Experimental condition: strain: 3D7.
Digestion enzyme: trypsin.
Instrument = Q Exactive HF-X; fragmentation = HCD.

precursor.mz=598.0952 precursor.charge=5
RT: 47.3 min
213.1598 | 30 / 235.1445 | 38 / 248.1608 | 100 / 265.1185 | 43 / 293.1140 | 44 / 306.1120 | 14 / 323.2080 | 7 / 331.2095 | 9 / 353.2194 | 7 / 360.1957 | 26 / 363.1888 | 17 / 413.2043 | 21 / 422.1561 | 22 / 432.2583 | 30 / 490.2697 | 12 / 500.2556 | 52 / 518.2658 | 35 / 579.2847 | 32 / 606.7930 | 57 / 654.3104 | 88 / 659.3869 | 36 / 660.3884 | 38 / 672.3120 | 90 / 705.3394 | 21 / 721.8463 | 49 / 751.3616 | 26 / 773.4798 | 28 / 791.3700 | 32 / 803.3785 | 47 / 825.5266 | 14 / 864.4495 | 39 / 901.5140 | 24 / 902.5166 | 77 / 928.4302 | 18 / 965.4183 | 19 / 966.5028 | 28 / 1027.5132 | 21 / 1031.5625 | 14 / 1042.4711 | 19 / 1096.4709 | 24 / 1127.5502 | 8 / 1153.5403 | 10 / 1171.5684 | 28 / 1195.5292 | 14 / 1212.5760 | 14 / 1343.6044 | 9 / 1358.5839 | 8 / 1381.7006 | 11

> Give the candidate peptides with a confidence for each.
VIM[Oxidation]SAPPKDDTPIYVMGINHHQYDTK
Confidence: 99%
Runners-up: n/a

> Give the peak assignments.
213.16 (b2) | 248.16 (y2) | 306.11 (int(M[Oxidation]SA)) | 323.21 (int(PPK)) | 360.20 (b3) | 363.19 (y3) | 490.27 (a5) | 500.26 (b5-H2O) | 518.27 (b5) | 606.79 (y10^2) | 654.31 (y5) | 672.31 (y11^2) | 721.85 (y12^2) | 791.37 (y6) | 803.38 (y13^2) | 928.43 (y7) | 1042.47 (y8) | 1171.57 (b11) | 1212.58 (y10) | 1381.70 (b13)